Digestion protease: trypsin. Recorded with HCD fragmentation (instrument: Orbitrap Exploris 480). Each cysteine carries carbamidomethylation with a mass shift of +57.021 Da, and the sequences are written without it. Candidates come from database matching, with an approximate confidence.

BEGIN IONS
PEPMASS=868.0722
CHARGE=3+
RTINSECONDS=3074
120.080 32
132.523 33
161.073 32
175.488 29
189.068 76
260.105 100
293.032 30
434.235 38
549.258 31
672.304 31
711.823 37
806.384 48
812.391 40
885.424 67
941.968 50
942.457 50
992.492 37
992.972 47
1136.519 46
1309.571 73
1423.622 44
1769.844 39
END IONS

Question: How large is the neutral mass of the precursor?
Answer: Take the m/z, subtract 1.00728, multiply what remains by 3, and you get 2601.195 Da.

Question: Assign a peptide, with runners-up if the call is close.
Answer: GMAACQTLFSILDMEQEKDTGTR - almost certain

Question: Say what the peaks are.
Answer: 434.235 is y(4); 549.258 is y(5); 806.384 is y(7); 1309.571 is y(11); 711.823 is y(12) 2+; 1769.844 is y(15); 885.424 is y(15) 2+; 941.968 is y(16) 2+; 992.492 is y(17) 2+; 1136.519 is y(19) 2+; 189.068 is b(2); 260.105 is b(3); 161.073 is a(2); 120.080 is imm. F

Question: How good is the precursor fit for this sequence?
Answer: Using the theoretical m/z of 868.0697, one obtains an error of +2.9 ppm.

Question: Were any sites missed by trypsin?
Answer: Missed after K18; count 1.

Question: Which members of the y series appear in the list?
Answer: y4, y5, y7, y11, y12, y15, y16, y17 and y19.

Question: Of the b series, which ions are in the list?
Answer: b2 and b3.